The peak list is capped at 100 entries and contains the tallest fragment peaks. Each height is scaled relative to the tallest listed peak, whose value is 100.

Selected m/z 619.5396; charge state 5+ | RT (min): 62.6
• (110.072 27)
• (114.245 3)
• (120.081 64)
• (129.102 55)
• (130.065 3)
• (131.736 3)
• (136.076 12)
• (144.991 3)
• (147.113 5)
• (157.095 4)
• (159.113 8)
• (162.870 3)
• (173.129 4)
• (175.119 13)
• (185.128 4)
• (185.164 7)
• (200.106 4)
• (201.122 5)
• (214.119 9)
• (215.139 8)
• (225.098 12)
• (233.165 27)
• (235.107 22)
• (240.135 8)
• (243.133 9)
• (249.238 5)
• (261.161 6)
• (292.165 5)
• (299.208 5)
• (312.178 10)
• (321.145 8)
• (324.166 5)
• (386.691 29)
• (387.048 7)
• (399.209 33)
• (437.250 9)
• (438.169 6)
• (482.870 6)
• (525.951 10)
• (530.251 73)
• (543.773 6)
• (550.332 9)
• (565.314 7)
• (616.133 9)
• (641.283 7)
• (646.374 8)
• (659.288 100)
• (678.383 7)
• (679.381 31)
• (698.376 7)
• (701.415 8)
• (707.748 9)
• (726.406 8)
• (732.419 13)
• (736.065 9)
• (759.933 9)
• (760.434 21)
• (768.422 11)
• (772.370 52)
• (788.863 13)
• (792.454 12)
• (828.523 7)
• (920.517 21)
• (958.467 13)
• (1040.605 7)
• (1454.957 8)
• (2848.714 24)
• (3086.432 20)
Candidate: HSVLLEIQKELLDYKGVGISVLEMSHR (99%)
Modified residues: none
Mass error: -2.5 ppm
Species: Homo sapiens
Neutral mass: 3092.662 Da
Fragment assignments:
imm(H) 110.072
GV-CO internal 129.102
imm(Y) 136.076
GV internal 157.095
IS-CO internal 173.129
y1+ 175.119
y3++ 200.106
IS internal 201.122
GVG internal 214.119
LE-CO internal 215.139
b2+ 225.098
LE internal 243.133
YK internal 292.165
y2+ 312.178
y5-H2O++ 321.145
b3+ 324.166
y6++ 386.691
y3+ 399.209
b4+ 437.250
y14+++ 525.951
y4+ 530.251
b5+ 550.332
prec-NH3^5 616.133
y5-H2O+ 641.283
y5+ 659.288
b6+ 679.381
y13-NH3++ 698.376
b13++ 759.933
y6+ 772.370
b7+ 792.454
b8+ 920.517
y8+ 958.467

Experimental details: The material is from Homo sapiens. Which fragmentation method? HCD.